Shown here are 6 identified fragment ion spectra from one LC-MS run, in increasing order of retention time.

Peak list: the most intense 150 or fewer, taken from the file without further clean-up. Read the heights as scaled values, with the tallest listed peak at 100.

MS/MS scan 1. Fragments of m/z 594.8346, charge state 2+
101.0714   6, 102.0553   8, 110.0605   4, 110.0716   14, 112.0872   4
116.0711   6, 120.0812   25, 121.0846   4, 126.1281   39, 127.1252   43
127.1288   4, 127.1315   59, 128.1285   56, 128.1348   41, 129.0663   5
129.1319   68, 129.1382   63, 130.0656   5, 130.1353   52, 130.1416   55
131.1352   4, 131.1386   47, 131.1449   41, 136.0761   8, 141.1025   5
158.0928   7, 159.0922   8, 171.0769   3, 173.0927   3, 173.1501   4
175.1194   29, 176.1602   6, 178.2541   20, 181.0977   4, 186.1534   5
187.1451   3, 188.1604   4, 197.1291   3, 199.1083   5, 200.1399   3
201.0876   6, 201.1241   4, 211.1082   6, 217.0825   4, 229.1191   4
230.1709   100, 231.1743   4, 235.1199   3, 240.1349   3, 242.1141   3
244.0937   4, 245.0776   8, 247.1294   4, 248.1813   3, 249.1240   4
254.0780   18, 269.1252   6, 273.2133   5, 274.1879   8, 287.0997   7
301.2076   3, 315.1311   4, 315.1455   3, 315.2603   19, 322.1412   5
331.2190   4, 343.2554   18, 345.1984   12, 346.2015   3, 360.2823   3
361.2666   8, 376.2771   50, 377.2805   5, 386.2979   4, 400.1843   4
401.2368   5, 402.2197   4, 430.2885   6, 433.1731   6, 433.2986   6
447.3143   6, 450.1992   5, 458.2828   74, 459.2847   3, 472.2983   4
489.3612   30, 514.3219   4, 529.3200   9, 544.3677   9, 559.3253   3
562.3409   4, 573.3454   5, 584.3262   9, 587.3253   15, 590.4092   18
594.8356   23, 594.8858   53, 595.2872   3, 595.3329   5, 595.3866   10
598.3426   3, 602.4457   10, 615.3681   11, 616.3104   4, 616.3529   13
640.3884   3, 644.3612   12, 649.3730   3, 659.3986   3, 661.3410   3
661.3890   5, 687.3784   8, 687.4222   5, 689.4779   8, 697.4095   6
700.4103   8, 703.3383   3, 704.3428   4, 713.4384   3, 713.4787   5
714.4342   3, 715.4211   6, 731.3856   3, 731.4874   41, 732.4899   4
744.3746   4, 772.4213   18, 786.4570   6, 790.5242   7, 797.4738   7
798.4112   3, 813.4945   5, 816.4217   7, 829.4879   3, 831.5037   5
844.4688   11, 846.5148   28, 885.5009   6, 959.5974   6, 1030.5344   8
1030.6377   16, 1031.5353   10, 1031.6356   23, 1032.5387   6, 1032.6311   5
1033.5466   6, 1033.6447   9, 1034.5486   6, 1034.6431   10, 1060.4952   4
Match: (tmt)-DLWQIER
Confidence: firm, 98%
Monoisotopic mass: 1187.6502 Da | Matched intensity: 50% | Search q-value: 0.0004
Interpreted peaks:
  175.1194 y1 +R
  731.3856 y5
  844.4688 y6 +L
  345.1984 b1 +(tmt)-D
  458.2828 b2 +L
  644.3612 b3 +W
  772.4213 b4 +Q
  885.5009 b5 +I
  158.0928 y1-NH3
  430.2885 a2
  594.8356 prec 2+
  101.0714 immonium Q
  102.0553 immonium E
  112.0872 immonium R-NH3
  159.0922 immonium W
  230.1709 tag ion
  126.1281 reporter
  127.1252 reporter
  127.1288 reporter
  127.1315 reporter
  128.1285 reporter
  128.1348 reporter
  129.1319 reporter
  129.1382 reporter
  130.1353 reporter
  130.1416 reporter
  131.1352 reporter
  131.1386 reporter
  131.1449 reporter
  231.1743 tag ion iso1
  346.2015 b1 iso1
  459.2847 b2 iso1
  595.3329 prec 2+ iso1

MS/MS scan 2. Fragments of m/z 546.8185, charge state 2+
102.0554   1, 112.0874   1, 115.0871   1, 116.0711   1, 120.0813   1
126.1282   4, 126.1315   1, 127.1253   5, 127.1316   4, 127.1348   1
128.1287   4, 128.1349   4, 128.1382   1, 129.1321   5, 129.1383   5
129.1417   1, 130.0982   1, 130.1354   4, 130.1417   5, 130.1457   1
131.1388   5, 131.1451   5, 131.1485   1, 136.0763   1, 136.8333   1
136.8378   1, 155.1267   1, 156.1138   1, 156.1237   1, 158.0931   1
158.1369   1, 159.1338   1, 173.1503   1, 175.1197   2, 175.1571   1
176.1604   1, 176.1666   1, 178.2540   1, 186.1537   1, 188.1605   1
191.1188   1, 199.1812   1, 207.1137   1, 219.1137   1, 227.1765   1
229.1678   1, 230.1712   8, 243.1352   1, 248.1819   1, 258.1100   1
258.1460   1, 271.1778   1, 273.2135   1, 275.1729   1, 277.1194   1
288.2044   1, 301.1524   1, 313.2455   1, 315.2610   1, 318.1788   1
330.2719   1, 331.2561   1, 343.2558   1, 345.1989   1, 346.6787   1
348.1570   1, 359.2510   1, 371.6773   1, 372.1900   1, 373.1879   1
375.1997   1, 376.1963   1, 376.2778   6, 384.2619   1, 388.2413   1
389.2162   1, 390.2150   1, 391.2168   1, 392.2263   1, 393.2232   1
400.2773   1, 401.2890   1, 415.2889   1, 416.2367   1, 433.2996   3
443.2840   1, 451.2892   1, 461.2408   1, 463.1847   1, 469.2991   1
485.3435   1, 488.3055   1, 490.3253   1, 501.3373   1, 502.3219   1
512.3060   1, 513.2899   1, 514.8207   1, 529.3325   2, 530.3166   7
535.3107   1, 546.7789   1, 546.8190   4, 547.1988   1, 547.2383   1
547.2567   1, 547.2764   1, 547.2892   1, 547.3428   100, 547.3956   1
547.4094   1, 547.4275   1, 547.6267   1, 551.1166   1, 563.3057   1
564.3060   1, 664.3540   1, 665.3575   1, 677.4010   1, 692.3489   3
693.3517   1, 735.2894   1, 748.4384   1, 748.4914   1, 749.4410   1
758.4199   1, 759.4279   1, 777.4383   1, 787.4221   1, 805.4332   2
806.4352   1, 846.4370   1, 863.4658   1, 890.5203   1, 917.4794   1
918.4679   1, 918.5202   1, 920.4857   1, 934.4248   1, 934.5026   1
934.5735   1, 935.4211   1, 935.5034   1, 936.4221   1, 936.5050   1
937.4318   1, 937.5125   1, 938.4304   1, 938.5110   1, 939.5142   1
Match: (tmt)-DAFELIR
Confidence: firm, 99%
Monoisotopic mass: 1091.6178 Da | Matched intensity: 35% | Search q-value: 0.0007 | Protein: Cobalamin B12-binding domain protein (Dhaf_0195, B8FZI0)
Interpreted peaks:
  175.1197 y1 +R
  288.2044 y2 +I
  401.2890 y3 +L
  677.4010 y5 +FE
  748.4384 y6 +A
  345.1989 b1 +(tmt)-D
  416.2367 b2 +A
  563.3057 b3 +F
  692.3489 b4 +E
  805.4332 b5 +L
  918.5202 b6 +I
  158.0931 y1-NH3
  271.1778 y2-NH3
  384.2619 y3-NH3
  787.4221 b5-H2O
  388.2413 a2
  535.3107 a3
  664.3540 a4
  777.4383 a5
  890.5203 a6
  546.8190 prec 2+
  348.1570 int(AFE)
  461.2408 int(AFEL)
  102.0554 immonium E
  112.0874 immonium R-NH3
  120.0813 immonium F
  230.1712 tag ion
  126.1282 reporter
  126.1315 reporter
  127.1253 reporter
  127.1316 reporter
  127.1348 reporter
  128.1287 reporter
  128.1349 reporter
  128.1382 reporter
  129.1321 reporter
  129.1383 reporter
  129.1417 reporter
  130.1354 reporter
  130.1417 reporter
  130.1457 reporter
  131.1388 reporter
  131.1451 reporter
  131.1485 reporter
  564.3060 b3 iso1
  665.3575 a4 iso1
  693.3517 b4 iso1
  749.4410 y6 iso1
  806.4352 b5 iso1

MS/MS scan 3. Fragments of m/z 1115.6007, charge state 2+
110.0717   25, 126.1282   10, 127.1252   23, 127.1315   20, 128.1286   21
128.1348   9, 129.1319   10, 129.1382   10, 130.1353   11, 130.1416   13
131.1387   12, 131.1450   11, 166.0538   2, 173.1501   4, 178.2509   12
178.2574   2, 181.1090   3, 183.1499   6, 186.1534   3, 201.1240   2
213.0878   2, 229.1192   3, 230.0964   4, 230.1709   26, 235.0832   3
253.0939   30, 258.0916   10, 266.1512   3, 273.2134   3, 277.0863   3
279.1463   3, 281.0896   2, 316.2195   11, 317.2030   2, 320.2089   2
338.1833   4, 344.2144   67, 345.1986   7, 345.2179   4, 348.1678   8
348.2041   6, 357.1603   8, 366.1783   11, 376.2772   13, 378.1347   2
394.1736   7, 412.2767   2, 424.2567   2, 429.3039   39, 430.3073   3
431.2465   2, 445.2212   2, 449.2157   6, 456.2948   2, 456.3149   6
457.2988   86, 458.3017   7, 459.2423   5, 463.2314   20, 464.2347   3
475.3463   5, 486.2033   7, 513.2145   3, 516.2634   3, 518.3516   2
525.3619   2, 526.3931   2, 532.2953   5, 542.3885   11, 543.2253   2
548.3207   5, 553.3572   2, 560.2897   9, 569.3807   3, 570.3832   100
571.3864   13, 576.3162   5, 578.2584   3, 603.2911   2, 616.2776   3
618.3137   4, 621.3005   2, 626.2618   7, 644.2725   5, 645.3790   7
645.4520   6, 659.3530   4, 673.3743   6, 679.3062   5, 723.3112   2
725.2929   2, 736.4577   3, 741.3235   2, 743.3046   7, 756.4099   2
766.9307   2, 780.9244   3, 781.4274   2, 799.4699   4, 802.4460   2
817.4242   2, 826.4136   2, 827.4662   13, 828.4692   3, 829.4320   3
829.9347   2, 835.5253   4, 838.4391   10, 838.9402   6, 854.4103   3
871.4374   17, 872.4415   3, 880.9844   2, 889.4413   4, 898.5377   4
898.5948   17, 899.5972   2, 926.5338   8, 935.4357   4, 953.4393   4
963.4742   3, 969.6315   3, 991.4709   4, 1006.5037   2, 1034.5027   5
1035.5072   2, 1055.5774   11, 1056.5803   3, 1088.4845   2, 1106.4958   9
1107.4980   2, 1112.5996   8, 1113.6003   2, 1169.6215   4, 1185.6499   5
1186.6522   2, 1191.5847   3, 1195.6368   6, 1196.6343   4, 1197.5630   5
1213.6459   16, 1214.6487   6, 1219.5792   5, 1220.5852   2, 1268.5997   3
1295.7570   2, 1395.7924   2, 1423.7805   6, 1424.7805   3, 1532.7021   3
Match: (tmt)-DNTIM(ox)DYYAPGVGLVK(tmt)
Confidence: good, 90%
Monoisotopic mass: 2229.1757 Da | Matched intensity: 27% | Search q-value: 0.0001 | Protein: GerMN domain-containing protein (Dhaf_0896, B8FY72)
Interpreted peaks:
  376.2772 y1 +K(tmt)
  475.3463 y2 +V
  645.4520 y4 +GL
  898.5948 y7 +PGV
  969.6315 y8 +A
  1295.7570 y10 +YY
  345.1986 b1 +(tmt)-D
  459.2423 b2 +N
  560.2897 b3 +T
  673.3743 b4 +I
  935.4357 b6 +M(ox)D
  756.4099 b5-CH4SO
  871.4374 b6-CH4SO
  1034.5027 b7-CH4SO
  1197.5630 b8-CH4SO
  1268.5997 b9-CH4SO
  317.2030 a1
  431.2465 a2
  532.2953 a3
  645.3790 a4
  230.1709 tag ion
  126.1282 reporter
  127.1252 reporter
  127.1315 reporter
  128.1286 reporter
  128.1348 reporter
  129.1319 reporter
  129.1382 reporter
  130.1353 reporter
  130.1416 reporter
  131.1387 reporter
  131.1450 reporter
  872.4415 b6-CH4SO iso1
  899.5972 y7 iso1
  1035.5072 b7-CH4SO iso1

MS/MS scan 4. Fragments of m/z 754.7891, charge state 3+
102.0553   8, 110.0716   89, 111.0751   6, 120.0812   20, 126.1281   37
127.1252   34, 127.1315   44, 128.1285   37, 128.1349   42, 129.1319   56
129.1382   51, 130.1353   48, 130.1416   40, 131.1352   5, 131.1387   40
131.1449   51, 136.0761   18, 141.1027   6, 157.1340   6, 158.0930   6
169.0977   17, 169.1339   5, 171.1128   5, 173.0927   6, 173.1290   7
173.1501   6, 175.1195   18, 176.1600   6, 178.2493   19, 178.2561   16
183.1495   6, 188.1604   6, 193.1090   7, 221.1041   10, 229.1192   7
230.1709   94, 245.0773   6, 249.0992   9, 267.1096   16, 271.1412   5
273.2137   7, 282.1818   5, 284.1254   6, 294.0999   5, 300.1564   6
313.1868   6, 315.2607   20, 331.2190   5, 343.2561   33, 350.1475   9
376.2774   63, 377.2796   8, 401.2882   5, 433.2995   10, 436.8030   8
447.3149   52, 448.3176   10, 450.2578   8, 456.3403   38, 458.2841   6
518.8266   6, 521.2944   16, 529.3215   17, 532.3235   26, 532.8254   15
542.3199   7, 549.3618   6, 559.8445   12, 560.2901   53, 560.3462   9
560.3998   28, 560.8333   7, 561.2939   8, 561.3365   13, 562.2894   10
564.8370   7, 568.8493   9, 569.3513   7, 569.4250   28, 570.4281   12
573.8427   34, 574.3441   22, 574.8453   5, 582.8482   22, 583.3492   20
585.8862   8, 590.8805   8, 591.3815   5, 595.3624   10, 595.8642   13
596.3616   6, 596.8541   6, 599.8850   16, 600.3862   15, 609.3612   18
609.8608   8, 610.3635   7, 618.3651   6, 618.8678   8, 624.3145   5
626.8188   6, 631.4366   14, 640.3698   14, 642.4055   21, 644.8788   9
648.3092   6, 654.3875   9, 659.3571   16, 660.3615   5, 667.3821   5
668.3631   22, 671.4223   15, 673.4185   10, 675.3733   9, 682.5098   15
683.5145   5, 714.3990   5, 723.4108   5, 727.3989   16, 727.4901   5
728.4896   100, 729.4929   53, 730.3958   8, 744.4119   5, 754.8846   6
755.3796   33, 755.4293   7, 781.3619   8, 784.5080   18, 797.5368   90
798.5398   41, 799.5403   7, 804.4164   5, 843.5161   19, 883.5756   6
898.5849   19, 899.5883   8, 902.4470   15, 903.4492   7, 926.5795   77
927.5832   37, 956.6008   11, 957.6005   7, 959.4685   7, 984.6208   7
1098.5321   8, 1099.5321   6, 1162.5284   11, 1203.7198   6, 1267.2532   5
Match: (tmt)-ILLLDEHTAALDPAIAK(tmt)
Confidence: firm, 99%
Monoisotopic mass: 2261.3401 Da | Matched intensity: 67% | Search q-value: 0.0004 | Protein: ABC transporter related (Dhaf_4551, B8FWQ4)
Interpreted peaks:
  376.2774 y1 +K(tmt)
  447.3149 y2 +A
  560.3998 y3 +I
  631.4366 y4 +A
  728.4896 y5 +P
  843.5161 y6 +D
  956.6008 y7 +L
  343.2561 b1 +(tmt)-I
  456.3403 b2 +L
  569.4250 b3 +L
  682.5098 b4 +L
  797.5368 b5 +D
  926.5795 b6 +E
  532.3235 b7 2+ +H
  582.8482 b8 2+ +T
  618.3651 b9 2+ +A
  573.8427 b8-H2O 2+
  609.3612 b9-H2O 2+
  644.8788 b10-H2O 2+
  315.2607 a1
  898.5849 a6
  141.1027 int(PA-CO)
  169.0977 int(PA)
  173.0927 int(TA)
  229.1192 int(LD)
  245.0773 int(DE)
  249.0992 int(EH-H2O)
  267.1096 int(EH)
  282.1818 int(PAI)
  284.1254 int(DPA)
  300.1564 int(ALD)
  102.0553 immonium E
  110.0716 immonium H
  230.1709 tag ion
  126.1281 reporter
  127.1252 reporter
  127.1315 reporter
  128.1285 reporter
  128.1349 reporter
  129.1319 reporter
  129.1382 reporter
  130.1353 reporter
  130.1416 reporter
  131.1352 reporter
  131.1387 reporter
  131.1449 reporter
  111.0751 immonium H iso1
  377.2796 y1 iso1
  448.3176 y2 iso1
  532.8254 b7 2+ iso1
  570.4281 b3 iso1
  574.3441 b8-H2O 2+ iso1
  574.8453 b8-H2O 2+ iso2
  583.3492 b8 2+ iso1
  609.8608 b9-H2O 2+ iso1
  610.3635 b9-H2O 2+ iso2
  618.8678 b9 2+ iso1
  683.5145 b4 iso1
  729.4929 y5 iso1
  798.5398 b5 iso1
  799.5403 b5 iso2
  899.5883 a6 iso1
  927.5832 b6 iso1
  957.6005 y7 iso1

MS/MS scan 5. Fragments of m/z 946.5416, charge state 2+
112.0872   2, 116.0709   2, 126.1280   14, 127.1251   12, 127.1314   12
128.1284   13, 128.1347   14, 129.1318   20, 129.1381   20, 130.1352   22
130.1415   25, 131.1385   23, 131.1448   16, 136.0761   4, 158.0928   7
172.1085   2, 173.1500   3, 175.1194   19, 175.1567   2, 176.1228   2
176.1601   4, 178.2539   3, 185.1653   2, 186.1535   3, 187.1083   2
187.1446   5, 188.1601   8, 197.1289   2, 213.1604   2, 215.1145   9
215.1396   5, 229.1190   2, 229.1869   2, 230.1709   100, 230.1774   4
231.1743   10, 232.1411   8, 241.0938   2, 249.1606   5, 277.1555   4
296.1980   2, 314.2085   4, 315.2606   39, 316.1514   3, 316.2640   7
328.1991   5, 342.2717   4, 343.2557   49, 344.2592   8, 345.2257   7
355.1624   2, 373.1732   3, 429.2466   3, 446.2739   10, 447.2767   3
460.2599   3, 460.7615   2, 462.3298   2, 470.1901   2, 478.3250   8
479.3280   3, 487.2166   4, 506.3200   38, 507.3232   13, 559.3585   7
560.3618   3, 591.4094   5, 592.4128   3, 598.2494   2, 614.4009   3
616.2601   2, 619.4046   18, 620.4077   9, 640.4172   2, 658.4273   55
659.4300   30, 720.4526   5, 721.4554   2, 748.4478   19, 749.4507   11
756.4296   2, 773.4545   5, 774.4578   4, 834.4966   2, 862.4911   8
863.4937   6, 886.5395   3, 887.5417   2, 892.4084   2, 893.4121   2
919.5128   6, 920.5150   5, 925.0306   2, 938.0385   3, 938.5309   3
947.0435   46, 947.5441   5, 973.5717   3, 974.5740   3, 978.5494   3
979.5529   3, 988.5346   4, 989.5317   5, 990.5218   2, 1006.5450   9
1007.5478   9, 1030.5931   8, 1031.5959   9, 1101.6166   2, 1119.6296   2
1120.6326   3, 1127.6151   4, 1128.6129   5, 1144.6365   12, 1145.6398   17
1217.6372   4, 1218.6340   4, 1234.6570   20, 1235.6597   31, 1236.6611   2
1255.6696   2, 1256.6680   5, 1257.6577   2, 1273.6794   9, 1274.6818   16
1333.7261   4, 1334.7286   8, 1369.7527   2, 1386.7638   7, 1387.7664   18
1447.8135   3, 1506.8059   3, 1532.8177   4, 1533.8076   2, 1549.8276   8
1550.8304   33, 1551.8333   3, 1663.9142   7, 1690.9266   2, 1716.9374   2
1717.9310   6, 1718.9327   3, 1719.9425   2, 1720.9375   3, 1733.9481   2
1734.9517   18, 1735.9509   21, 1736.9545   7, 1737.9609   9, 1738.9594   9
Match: (tmt)-IYLENGSLDVITLGR
Confidence: firm, 99%
Monoisotopic mass: 1891.0618 Da | Matched intensity: 73% | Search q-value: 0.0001 | Protein: Glucose-1-phosphate thymidylyltransferase (Dhaf_4472, B8FWH6)
Interpreted peaks:
  175.1194 y1 +R
  232.1411 y2 +G
  345.2257 y3 +L
  446.2739 y4 +T
  559.3585 y5 +I
  658.4273 y6 +V
  773.4545 y7 +D
  886.5395 y8 +L
  973.5717 y9 +S
  1030.5931 y10 +G
  1144.6365 y11 +N
  1273.6794 y12 +E
  1386.7638 y13 +L
  1549.8276 y14 +Y
  343.2557 b1 +(tmt)-I
  506.3200 b2 +Y
  619.4046 b3 +L
  748.4478 b4 +E
  862.4911 b5 +N
  919.5128 b6 +G
  1006.5450 b7 +S
  1119.6296 b8 +L
  1234.6570 b9 +D
  1333.7261 b10 +V
  158.0928 y1-NH3
  215.1145 y2-NH3
  328.1991 y3-NH3
  429.2466 y4-NH3
  640.4172 y6-H2O
  756.4296 y7-NH3
  1127.6151 y11-NH3
  1255.6696 y12-H2O
  988.5346 b7-H2O
  1101.6166 b8-H2O
  1217.6372 b9-NH3
  315.2606 a1
  478.3250 a2
  591.4094 a3
  720.4526 a4
  834.4966 a5
  978.5494 a7
  185.1653 int(VI-CO)
  187.1446 int(IT-CO)
  197.1289 int(IT-H2O)
  213.1604 int(VI)
  215.1396 int(IT)
  229.1190 int(LD)
  249.1606 int(YL-CO)
  277.1555 int(YL)
  296.1980 int(VIT-H2O)
  314.2085 int(VIT)
  316.1514 int(SLD)
  373.1732 int(GSLD)
  112.0872 immonium R-NH3
  136.0761 immonium Y
  230.1709 tag ion
  126.1280 reporter
  127.1251 reporter
  127.1314 reporter
  128.1284 reporter
  128.1347 reporter
  129.1318 reporter
  129.1381 reporter
  130.1352 reporter
  130.1415 reporter
  131.1385 reporter
  131.1448 reporter
  176.1228 y1 iso1
  231.1743 tag ion iso1
  316.2640 a1 iso1
  344.2592 b1 iso1
  447.2767 y4 iso1
  479.3280 a2 iso1
  507.3232 b2 iso1
  560.3618 y5 iso1
  592.4128 a3 iso1
  620.4077 b3 iso1
  659.4300 y6 iso1
  721.4554 a4 iso1
  749.4507 b4 iso1
  774.4578 y7 iso1
  863.4937 b5 iso1
  887.5417 y8 iso1
  920.5150 b6 iso1
  974.5740 y9 iso1
  979.5529 a7 iso1
  989.5317 b7-H2O iso1
  1007.5478 b7 iso1
  1031.5959 y10 iso1
  1120.6326 b8 iso1
  1128.6129 y11-NH3 iso1
  1145.6398 y11 iso1
  1218.6340 b9-NH3 iso1

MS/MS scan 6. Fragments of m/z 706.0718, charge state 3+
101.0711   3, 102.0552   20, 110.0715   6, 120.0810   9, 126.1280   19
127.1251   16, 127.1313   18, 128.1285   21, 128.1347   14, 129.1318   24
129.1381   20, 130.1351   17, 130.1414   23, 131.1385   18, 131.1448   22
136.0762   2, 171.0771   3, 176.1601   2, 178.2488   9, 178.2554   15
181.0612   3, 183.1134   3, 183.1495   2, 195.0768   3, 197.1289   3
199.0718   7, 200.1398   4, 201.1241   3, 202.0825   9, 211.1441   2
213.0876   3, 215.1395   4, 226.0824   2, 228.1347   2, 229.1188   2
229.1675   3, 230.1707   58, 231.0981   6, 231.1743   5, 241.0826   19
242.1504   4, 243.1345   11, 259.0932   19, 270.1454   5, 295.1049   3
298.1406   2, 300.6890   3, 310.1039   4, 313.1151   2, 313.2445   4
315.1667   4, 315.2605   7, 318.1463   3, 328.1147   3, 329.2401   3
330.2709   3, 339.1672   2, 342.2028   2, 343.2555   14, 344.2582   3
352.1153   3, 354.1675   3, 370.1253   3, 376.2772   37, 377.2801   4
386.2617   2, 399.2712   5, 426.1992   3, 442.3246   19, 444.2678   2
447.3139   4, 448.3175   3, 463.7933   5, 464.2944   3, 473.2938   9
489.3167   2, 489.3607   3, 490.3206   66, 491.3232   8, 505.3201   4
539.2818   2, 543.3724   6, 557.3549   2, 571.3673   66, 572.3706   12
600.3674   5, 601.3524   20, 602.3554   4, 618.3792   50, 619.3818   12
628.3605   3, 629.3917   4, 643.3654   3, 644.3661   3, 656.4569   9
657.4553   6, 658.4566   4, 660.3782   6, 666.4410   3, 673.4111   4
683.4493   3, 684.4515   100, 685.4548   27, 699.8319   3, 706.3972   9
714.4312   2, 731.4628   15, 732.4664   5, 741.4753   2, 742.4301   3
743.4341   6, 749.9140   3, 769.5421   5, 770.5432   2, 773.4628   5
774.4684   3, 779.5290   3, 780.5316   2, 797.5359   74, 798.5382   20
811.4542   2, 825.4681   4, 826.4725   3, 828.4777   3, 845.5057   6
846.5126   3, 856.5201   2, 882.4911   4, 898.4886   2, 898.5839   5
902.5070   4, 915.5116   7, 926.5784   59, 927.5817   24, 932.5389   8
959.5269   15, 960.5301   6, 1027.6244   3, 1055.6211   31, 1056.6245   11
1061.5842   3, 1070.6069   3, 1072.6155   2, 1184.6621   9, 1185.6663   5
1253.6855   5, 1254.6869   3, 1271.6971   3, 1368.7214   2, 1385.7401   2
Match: (tmt)-IVELLEEESNLQNK(tmt)
Confidence: firm, 99%
Monoisotopic mass: 2115.1829 Da | Matched intensity: 81% | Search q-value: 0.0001 | Protein: ABC transporter related (Dhaf_2245, B8FSR5)
Interpreted peaks:
  376.2772 y1 +K(tmt)
  490.3206 y2 +N
  618.3792 y3 +Q
  731.4628 y4 +L
  845.5057 y5 +N
  932.5389 y6 +S
  1061.5842 y7 +E
  343.2555 b1 +(tmt)-I
  442.3246 b2 +V
  571.3673 b3 +E
  684.4515 b4 +L
  797.5359 b5 +L
  926.5784 b6 +E
  1055.6211 b7 +E
  1184.6621 b8 +E
  1271.6971 b9 +S
  1385.7401 b10 +N
  473.2938 y2-NH3
  600.3674 y3-H2O
  601.3524 y3-NH3
  714.4312 y4-NH3
  828.4777 y5-NH3
  915.5116 y6-NH3
  666.4410 b4-H2O
  779.5290 b5-H2O
  1253.6855 b9-H2O
  1368.7214 b10-NH3
  315.2605 a1
  543.3724 a3
  656.4569 a4
  769.5421 a5
  898.5839 a6
  1027.6244 a7
  200.1398 int(NL-CO)
  201.1241 int(VE-CO)
  202.0825 int(SN)
  215.1395 int(EL-CO)
  228.1347 int(NL)
  229.1188 int(VE)
  231.0981 int(EE-CO)
  241.0826 int(EE-H2O)
  242.1504 int(LQ)
  243.1345 int(EL)
  259.0932 int(EE)
  315.1667 int(SNL)
  342.2028 int(VEL)
  101.0711 immonium Q
  102.0552 immonium E
  230.1707 tag ion
  126.1280 reporter
  127.1251 reporter
  127.1313 reporter
  128.1285 reporter
  128.1347 reporter
  129.1318 reporter
  129.1381 reporter
  130.1351 reporter
  130.1414 reporter
  131.1385 reporter
  131.1448 reporter
  231.1743 tag ion iso1
  344.2582 b1 iso1
  377.2801 y1 iso1
  491.3232 y2 iso1
  572.3706 b3 iso1
  602.3554 y3-NH3 iso1
  619.3818 y3 iso1
  657.4553 a4 iso1
  658.4566 a4 iso2
  685.4548 b4 iso1
  732.4664 y4 iso1
  770.5432 a5 iso1
  780.5316 b5-H2O iso1
  798.5382 b5 iso1
  846.5126 y5 iso1
  927.5817 b6 iso1
  1056.6245 b7 iso1
  1185.6663 b8 iso1
  1254.6869 b9-H2O iso1

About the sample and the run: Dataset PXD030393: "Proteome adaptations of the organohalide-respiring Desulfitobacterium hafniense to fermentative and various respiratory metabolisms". Derived from Desulfitobacterium hafniense DCB-2. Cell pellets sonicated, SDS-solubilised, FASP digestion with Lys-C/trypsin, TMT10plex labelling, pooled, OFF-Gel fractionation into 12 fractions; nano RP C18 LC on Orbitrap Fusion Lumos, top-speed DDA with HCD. The sample: strain: DCB-2; material: cells; extract: OFF-Gel peptide fraction; fraction: 01. The sample was digested using trypsin. Mass spectrometer: Orbitrap Fusion Lumos. Fragmentation method: HCD.